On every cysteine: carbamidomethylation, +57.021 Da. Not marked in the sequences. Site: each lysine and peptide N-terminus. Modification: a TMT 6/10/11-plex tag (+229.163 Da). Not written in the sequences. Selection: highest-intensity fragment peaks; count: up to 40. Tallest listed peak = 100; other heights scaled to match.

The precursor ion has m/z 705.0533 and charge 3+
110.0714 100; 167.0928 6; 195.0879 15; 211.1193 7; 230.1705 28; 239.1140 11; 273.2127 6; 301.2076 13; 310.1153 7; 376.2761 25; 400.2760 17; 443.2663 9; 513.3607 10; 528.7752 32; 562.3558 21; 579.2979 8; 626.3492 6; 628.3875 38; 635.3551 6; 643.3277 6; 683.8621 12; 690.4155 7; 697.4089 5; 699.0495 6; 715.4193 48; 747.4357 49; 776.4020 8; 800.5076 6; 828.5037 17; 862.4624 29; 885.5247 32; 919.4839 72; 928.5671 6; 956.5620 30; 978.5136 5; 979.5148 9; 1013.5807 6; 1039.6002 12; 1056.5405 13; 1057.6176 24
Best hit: AVLDSIGATHGN[Deamidated]GQWK
Estimated confidence: 99%
Could also be: -
Mods: deamidation on N12
Molecular formula: C88[13C]8H151N23[15N]2O28
Calculated mass: 2112.1369 Da
Bonds covered: 15 of 15
Residues whose order the peaks leave open: none
Fragment ions: 376.2761 y1+; 562.3558 y2+; 690.4155 y3+; 747.4357 y4+; 862.4624 y5+; 919.4839 y6+; 1056.5405 y7+; 528.7752 y7++; 579.2979 y8++; 643.3277 y10++; 301.2076 b1+; 400.2760 b2+; 513.3607 b3+; 628.3875 b4+; 715.4193 b5+; 828.5037 b6+; 885.5247 b7+; 956.5620 b8+; 1057.6176 b9+; 626.3492 b11++; 683.8621 b12++; 776.4020 b14++; 697.4089 b5-H2O+; 1039.6002 b9-H2O+; 273.2127 a1+; 800.5076 a6+; 928.5671 a8+; 699.0495 parent-H2O+++; 167.0928 int(HG-CO); 195.0879 int(HG); 211.1193 int(TH-CO); 239.1140 int(TH); 310.1153 int(HGN[Deamidated]); 110.0714 immonium H; 230.1705 cleaved tag

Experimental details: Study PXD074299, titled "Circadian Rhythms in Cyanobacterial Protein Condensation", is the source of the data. Taxonomy: Synechococcus elongatus PCC 7942 = FACHB-805. Enzyme used for proteolysis: trypsin. Tandem mass spectra were obtained on Orbitrap Fusion Lumos by means of HCD fragmentation.